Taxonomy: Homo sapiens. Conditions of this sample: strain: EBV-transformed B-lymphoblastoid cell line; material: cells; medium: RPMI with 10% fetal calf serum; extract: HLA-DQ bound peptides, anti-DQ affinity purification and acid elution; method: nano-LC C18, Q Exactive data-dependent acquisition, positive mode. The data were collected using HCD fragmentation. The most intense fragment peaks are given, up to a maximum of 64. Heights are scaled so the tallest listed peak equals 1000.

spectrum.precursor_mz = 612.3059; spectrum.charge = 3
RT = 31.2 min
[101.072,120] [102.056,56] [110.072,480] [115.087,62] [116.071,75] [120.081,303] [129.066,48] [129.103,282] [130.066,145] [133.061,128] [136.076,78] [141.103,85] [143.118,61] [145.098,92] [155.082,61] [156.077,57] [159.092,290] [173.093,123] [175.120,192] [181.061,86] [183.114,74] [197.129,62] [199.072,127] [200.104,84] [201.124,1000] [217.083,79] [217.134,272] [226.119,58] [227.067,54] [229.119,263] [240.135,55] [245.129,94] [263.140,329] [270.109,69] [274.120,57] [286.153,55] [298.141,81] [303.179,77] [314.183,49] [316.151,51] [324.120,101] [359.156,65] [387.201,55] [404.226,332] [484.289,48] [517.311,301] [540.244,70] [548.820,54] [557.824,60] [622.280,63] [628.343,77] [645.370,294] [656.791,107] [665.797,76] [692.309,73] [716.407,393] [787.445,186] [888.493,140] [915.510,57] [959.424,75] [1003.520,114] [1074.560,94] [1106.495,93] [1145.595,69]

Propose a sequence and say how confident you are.
DLSSWTAADTAAQITQR 0.99

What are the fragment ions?
101.072: imm(Q)
145.098: int(TA-CO)
155.082: int(TA-H2O)
159.092: imm(W)
173.093: int(TA)
175.120: y1
199.072: int(DT-H2O)
200.104: int(AQ)
201.124: a2
217.083: int(DT)
229.119: b2
274.120: int(SW)
286.153: y2-NH3
298.141: b3-H2O
303.179: y2
314.183: y5-H2O^2
316.151: b3
359.156: int(TAAD)
387.201: y3-NH3
404.226: y3
517.311: y4
628.343: y5-NH3
645.370: y5
716.407: y6
787.445: y7
888.493: y8
1003.520: y9
1074.560: y10
1145.595: y11